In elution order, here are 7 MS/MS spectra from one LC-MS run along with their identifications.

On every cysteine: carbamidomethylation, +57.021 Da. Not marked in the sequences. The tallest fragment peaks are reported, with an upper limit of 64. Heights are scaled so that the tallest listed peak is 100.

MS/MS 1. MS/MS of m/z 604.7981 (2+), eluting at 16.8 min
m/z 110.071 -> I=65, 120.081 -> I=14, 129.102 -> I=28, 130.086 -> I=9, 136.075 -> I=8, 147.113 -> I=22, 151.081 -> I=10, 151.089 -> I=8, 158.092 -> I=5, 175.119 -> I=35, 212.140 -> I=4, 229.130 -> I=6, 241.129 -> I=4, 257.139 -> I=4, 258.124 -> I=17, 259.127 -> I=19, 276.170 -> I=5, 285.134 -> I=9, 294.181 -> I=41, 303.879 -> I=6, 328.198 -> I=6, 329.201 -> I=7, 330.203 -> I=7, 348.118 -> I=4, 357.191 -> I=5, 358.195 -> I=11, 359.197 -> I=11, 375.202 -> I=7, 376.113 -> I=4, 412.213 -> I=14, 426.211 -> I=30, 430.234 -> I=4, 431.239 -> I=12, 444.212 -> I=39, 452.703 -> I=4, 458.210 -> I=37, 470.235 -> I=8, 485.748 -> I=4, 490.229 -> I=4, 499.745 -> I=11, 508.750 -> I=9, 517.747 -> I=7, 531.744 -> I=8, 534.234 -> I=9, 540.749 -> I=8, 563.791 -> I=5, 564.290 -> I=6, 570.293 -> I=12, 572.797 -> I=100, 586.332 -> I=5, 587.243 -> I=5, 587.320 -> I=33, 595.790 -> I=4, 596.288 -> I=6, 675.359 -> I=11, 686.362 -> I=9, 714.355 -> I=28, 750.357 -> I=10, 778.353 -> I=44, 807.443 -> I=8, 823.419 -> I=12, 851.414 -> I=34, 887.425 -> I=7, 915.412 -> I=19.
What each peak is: 147.11 -> y1 +K, 294.18 -> y2 +F, 431.24 -> y3 +H, 675.36 -> y5 +PF, 534.23 -> b4, 778.35 -> b6 +PF, 915.41 -> b7 +H, 458.21 -> b7²⁺, 531.74 -> b8²⁺ +F, 129.10 -> y1-H2O, 130.09 -> y1-NH3, 276.17 -> y2-H2O, 241.13 -> b2-NH3, 470.24 -> b4-CH4SO, 714.36 -> b6-CH4SO, 851.41 -> b7-CH4SO, 750.36 -> a6, 572.80 -> parent-CH4SO²⁺, 595.79 -> parent-H2O²⁺, 596.29 -> parent-NH3²⁺, 110.07 -> immonium H, 120.08 -> immonium F
Ranking: {"TRM[Oxidation]EPFHFK": "confident, 99%"}
Modifications: oxidation on M3
Precursor error: +0.7 ppm
From protein: Plasma protease C1 inhibitor (SERPING1, P05155)
Residues: 308-316
Taxon: Homo sapiens

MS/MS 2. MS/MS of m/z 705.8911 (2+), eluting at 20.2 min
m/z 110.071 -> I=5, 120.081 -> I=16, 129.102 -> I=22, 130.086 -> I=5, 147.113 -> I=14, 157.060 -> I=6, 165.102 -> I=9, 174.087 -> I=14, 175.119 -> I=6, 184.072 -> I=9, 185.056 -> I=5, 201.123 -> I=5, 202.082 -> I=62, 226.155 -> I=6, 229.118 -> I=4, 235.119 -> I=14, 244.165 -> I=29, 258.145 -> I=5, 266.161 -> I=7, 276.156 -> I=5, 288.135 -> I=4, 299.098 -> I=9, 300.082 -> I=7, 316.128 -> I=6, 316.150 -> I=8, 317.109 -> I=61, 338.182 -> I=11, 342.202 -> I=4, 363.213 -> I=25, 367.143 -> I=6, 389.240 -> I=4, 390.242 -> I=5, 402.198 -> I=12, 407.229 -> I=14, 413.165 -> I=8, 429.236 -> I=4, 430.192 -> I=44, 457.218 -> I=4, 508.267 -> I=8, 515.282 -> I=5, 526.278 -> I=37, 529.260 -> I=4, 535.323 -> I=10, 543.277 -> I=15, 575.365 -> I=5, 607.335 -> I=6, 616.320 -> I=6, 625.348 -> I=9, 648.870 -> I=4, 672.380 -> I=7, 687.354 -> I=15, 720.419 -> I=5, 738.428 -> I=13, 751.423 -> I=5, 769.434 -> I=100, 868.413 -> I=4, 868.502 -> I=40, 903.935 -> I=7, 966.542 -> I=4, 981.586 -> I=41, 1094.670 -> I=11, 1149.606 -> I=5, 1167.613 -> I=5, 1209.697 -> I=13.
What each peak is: 147.11 -> y1 +K, 244.17 -> y2 +P, 407.23 -> y3 +Y, 535.32 -> y4 +K, 672.38 -> y5 +H, 769.43 -> y6 +P, 868.50 -> y7 +V, 981.59 -> y8 +I, 1094.67 -> y9 +I, 1209.70 -> y10 +D, 648.87 -> y11²⁺ +S, 202.08 -> b2 +NS, 317.11 -> b3 +D, 430.19 -> b4 +I, 543.28 -> b5 +I, 1167.61 -> b10, 129.10 -> y1-H2O, 130.09 -> y1-NH3, 226.16 -> y2-H2O, 184.07 -> b2-H2O, 185.06 -> b2-NH3, 299.10 -> b3-H2O, 300.08 -> b3-NH3, 413.17 -> b4-NH3, 1149.61 -> b10-H2O, 174.09 -> a2, 402.20 -> a4, 515.28 -> a5, 201.12 -> internal DI-CO, 229.12 -> internal DI, 235.12 -> internal PH, 266.16 -> internal HK, 316.15 -> internal SDI, 342.20 -> internal DII, 363.21 -> internal PHK, 429.24 -> internal SDII, 526.28 -> internal PHKY, 110.07 -> immonium H
Ranking: {"NSDIIVPHKYPK": "confident, 99%"}
Modifications: none
Precursor error: +0.7 ppm
From protein: Titin (TTN, Q8WZ42)
Residues: 1592-1603
Taxon: Homo sapiens

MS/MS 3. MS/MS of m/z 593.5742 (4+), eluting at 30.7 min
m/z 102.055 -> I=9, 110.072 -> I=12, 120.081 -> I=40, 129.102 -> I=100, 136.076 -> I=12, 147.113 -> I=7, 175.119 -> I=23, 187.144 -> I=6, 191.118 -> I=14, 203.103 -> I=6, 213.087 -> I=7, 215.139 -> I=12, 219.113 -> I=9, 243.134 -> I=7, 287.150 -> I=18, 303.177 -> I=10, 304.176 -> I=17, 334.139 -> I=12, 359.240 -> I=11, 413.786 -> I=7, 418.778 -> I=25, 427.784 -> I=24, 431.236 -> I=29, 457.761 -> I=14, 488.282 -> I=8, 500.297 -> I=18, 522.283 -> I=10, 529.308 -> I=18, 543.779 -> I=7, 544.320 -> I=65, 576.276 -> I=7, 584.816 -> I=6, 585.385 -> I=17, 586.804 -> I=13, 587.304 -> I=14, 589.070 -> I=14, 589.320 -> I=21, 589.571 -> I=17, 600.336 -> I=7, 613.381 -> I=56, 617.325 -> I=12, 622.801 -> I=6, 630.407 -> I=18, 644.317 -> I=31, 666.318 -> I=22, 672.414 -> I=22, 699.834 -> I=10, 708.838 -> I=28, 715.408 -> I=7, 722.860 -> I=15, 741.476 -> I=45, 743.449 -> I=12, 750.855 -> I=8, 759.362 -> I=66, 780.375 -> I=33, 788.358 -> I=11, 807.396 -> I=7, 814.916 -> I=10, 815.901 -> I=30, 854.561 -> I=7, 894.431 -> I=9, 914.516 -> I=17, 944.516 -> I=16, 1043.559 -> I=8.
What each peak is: 175.12 -> y1 +R, 303.18 -> y2 +Q, 431.24 -> y3 +Q, 544.32 -> y4 +L, 672.41 -> y5 +K, 743.45 -> y6 +A, 914.52 -> y8 +GN, 457.76 -> y8²⁺, 1043.56 -> y9 +E, 522.28 -> y9²⁺, 586.80 -> y10²⁺ +E, 644.32 -> y11²⁺ +D, 708.84 -> y12²⁺ +E, 759.36 -> y13²⁺ +T, 815.90 -> y14²⁺ +L, 304.18 -> b2 +FR, 500.30 -> b4 +PV, 613.38 -> b5 +L, 741.48 -> b6 +K, 854.56 -> b7 +L, 427.78 -> b7²⁺, 600.34 -> b10²⁺ +TED, 814.92 -> b14²⁺, 699.83 -> y12-H2O²⁺, 750.86 -> y13-NH3²⁺, 807.40 -> y14-NH3²⁺, 287.15 -> b2-NH3, 418.78 -> b7-H2O²⁺, 585.39 -> a5, 589.07 -> parent-H2O⁴⁺, 589.32 -> parent-NH3⁴⁺, 187.14 -> internal LT-CO, 215.14 -> internal LT, 102.06 -> immonium E, 120.08 -> immonium F, 587.30 -> y10²⁺ 13C, 589.57 -> parent-NH3⁴⁺ 13C
Ranking: {"FRPVLKLTEDEEGNAKLQQR": "confident, 99%"}
Modifications: none
Precursor error: +0.9 ppm
From protein: Pyruvate dehydrogenase protein X component, mitochondrial (PDHX, O00330)
Residues: 445-464
Taxon: Homo sapiens

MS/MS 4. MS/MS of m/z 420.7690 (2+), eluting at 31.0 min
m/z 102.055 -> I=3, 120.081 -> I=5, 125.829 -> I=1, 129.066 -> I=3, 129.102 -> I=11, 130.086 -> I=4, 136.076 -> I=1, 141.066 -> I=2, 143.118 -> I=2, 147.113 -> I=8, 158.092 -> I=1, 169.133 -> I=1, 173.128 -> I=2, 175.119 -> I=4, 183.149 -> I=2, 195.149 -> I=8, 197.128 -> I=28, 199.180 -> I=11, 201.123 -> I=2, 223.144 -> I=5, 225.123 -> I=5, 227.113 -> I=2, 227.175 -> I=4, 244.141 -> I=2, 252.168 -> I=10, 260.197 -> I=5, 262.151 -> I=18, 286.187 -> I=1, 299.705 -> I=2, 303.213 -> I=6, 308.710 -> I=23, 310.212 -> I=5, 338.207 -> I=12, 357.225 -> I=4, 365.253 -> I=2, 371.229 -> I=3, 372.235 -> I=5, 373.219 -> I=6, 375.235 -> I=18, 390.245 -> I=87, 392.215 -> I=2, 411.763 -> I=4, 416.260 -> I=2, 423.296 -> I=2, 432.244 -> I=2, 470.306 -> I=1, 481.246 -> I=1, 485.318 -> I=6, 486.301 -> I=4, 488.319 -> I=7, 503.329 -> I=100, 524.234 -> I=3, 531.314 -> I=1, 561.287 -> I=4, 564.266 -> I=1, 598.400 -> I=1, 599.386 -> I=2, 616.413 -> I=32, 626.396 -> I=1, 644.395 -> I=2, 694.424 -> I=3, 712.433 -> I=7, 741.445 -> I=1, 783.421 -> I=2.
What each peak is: 147.11 -> y1 +K, 303.21 -> y2 +R, 390.25 -> y3 +S, 503.33 -> y4 +L, 252.17 -> y4²⁺, 616.41 -> y5 +L, 308.71 -> y5²⁺, 365.25 -> y6²⁺ +L, 225.12 -> b2 +[Gln->pyro-Glu]-QL, 338.21 -> b3 +L, 694.42 -> b6 +LSR, 129.10 -> y1-H2O, 130.09 -> y1-NH3, 286.19 -> y2-NH3, 372.24 -> y3-H2O, 373.22 -> y3-NH3, 485.32 -> y4-H2O, 486.30 -> y4-NH3, 598.40 -> y5-H2O, 599.39 -> y5-NH3, 299.71 -> y5-H2O²⁺, 197.13 -> a2, 310.21 -> a3, 411.76 -> parent-H2O²⁺, 173.13 -> internal LS-CO, 199.18 -> internal LL-CO, 201.12 -> internal LS, 227.18 -> internal LL, 244.14 -> internal SR, 357.23 -> internal LSR, 470.31 -> internal LLSR
Ranking: {"[Gln->pyro-Glu]-QLLLSRK": "fairly confident, 95%"}
Modifications: cyclisation to pyroglutamate on the N-terminus
Precursor error: +0.7 ppm

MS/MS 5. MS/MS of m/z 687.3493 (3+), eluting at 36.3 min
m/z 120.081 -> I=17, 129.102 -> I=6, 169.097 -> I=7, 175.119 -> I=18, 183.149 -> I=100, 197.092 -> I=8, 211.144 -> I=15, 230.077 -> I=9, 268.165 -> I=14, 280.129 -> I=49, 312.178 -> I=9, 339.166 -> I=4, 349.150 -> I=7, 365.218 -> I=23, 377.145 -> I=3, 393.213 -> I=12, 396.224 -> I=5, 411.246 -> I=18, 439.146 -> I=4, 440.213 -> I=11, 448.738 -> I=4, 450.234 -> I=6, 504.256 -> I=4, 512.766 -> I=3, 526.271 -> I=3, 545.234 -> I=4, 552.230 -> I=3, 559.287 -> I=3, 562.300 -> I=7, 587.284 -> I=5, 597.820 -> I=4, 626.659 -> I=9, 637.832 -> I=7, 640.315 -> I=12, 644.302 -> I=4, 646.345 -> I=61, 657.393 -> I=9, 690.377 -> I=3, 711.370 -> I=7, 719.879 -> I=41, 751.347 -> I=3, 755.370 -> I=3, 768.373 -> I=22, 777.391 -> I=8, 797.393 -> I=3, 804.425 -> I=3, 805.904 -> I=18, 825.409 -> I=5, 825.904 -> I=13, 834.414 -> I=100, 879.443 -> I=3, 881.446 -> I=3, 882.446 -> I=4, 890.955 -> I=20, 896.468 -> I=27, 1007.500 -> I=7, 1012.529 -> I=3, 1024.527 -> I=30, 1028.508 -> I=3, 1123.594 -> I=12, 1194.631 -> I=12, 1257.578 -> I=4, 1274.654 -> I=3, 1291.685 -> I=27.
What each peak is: 175.12 -> y1 +R, 312.18 -> y2 +H, 411.25 -> y3 +V, 526.27 -> y4 +D, 640.32 -> y5 +N, 768.37 -> y6 +Q, 896.47 -> y7 +K, 448.74 -> y7²⁺, 1024.53 -> y8 +Q, 512.77 -> y8²⁺, 1123.59 -> y9 +V, 562.30 -> y9²⁺, 1194.63 -> y10 +A, 597.82 -> y10²⁺, 1291.69 -> y11 +P, 646.35 -> y11²⁺, 719.88 -> y12²⁺ +F, 777.39 -> y13²⁺ +D, 805.90 -> y14²⁺ +G, 834.41 -> y15²⁺ +G, 890.96 -> y16²⁺ +I, 626.66 -> y17³⁺ +P, 280.13 -> b3 +[Gln->pyro-Glu]-QAP, 393.21 -> b4 +I, 450.23 -> b5 +G, 879.44 -> y7-NH3, 1007.50 -> y8-NH3, 504.26 -> y8-NH3²⁺, 711.37 -> y12-NH3²⁺, 797.39 -> y14-NH3²⁺, 825.90 -> y15-NH3²⁺, 882.45 -> y16-NH3²⁺, 1274.65 -> b13-H2O, 637.83 -> b13-H2O²⁺, 365.22 -> a4, 169.10 -> internal AP, 183.15 -> internal PI-CO, 211.14 -> internal PI, 230.08 -> internal ND, 268.17 -> internal PIG, 377.15 -> internal GGDF, 396.22 -> internal PAVQ, 440.21 -> internal PIGGD, 587.28 -> internal PIGGDF, 120.08 -> immonium F
Ranking: {"[Gln->pyro-Glu]-QAPIGGDFPAVQKQNDVHR": "confident, 99%"}
Modifications: cyclisation to pyroglutamate on the N-terminus
Precursor error: +1.2 ppm
From protein: Dystrophin (DMD, P11532)
Residues: 2831-2849
Taxon: Homo sapiens

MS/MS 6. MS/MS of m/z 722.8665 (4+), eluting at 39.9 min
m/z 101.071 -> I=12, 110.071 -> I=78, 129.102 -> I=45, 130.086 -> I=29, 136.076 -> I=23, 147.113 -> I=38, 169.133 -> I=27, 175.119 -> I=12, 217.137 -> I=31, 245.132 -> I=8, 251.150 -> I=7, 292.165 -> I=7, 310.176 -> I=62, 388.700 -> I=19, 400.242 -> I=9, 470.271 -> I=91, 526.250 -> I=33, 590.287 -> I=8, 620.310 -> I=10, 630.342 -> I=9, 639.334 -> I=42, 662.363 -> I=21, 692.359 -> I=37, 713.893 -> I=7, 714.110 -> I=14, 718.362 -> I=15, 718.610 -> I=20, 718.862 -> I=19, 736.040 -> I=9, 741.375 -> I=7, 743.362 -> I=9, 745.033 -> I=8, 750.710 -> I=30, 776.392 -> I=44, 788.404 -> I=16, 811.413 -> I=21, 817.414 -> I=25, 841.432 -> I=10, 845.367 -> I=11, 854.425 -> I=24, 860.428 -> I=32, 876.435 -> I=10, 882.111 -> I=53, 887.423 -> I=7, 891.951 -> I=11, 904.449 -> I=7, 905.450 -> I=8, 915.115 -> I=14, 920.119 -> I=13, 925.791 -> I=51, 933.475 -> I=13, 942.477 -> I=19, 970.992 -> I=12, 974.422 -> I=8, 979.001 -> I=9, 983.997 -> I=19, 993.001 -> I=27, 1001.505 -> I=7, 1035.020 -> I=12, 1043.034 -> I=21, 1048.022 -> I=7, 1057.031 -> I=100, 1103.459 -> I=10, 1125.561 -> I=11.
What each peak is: 147.11 -> y1 +K, 310.18 -> y2 +Y, 526.25 -> y4 +SE, 639.33 -> y5 +L, 776.39 -> y6 +H, 388.70 -> y6²⁺, 904.45 -> y7 +Q, 882.11 -> y22³⁺, 925.79 -> y23³⁺ +M, 245.13 -> b2 +IM, 974.42 -> b8, 1103.46 -> b9 +E, 841.43 -> b14²⁺, 891.95 -> b15²⁺ +T, 942.48 -> b16²⁺ +T, 993.00 -> b17²⁺ +T, 1057.03 -> b18²⁺ +Q, 1125.56 -> b19²⁺ +H, 750.71 -> b19³⁺, 788.40 -> b20³⁺ +L, 817.41 -> b21³⁺ +S, 860.43 -> b22³⁺ +E, 129.10 -> y1-H2O, 130.09 -> y1-NH3, 292.17 -> y2-H2O, 887.42 -> y7-NH3, 933.48 -> b16-H2O²⁺, 984.00 -> b17-H2O²⁺, 1048.02 -> b18-H2O²⁺, 217.14 -> a2, 718.36 -> parent-H2O⁴⁺, 718.61 -> parent-NH3⁴⁺, 251.15 -> internal HL, 101.07 -> immonium Q, 110.07 -> immonium H, 136.08 -> immonium Y, 718.86 -> parent-NH3⁴⁺ 13C, 905.45 -> y7 13C
Ranking: {"IMAEREDEELLRPVTTTQHLSEYK": "confident, 99%"}
Modifications: none
Precursor error: -0.6 ppm
From protein: Titin (TTN, Q8WZ42)
Residues: 33123-33146
Taxon: Homo sapiens

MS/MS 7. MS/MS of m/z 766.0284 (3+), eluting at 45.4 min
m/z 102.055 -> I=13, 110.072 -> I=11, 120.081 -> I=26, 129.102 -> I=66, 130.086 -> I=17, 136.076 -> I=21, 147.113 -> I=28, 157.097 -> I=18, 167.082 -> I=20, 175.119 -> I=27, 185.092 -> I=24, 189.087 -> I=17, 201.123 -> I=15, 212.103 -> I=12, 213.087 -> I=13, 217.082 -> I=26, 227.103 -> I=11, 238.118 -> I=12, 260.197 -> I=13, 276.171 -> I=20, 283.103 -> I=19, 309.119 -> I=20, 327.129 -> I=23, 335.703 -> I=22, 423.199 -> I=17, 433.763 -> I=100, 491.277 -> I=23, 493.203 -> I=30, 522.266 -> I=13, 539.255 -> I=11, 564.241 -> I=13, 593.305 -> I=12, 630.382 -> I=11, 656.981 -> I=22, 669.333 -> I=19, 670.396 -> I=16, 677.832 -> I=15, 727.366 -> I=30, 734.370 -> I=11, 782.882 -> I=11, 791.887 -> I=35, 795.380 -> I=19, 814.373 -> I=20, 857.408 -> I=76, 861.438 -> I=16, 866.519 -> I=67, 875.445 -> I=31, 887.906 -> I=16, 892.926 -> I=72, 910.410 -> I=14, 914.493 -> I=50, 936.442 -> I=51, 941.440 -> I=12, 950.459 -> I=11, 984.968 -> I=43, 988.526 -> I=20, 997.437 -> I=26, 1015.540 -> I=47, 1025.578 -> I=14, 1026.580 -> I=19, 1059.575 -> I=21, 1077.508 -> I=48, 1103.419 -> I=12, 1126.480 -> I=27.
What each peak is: 175.12 -> y1 +R, 593.31 -> y5, 795.38 -> y7 +AM, 910.41 -> y8 +D, 997.44 -> y9 +S, 1126.48 -> y10 +E, 814.37 -> y14²⁺, 887.91 -> y15²⁺ +F, 423.20 -> b4, 212.10 -> b4²⁺, 522.27 -> b5 +V, 669.33 -> b6 +F, 201.12 -> a2, 102.06 -> immonium E, 110.07 -> immonium H, 120.08 -> immonium F
Ranking: {"VEGHVFPEFKESDAMFAAER": "fairly confident, 90%"}
Modifications: none
Precursor error: +0.2 ppm
From protein: Hepatocyte growth factor-regulated tyrosine kinase substrate (HGS, O14964)
Residues: 137-156
Taxon: Homo sapiens

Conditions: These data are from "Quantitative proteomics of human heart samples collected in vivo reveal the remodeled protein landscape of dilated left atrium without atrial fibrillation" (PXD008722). The sample derives from Homo sapiens. Conditions of this sample: material: right atrium biopsy; clinical group: mitral valve regurgitation; fraction: 11. Proteins were digested with trypsin. Measured on Q Exactive (HCD).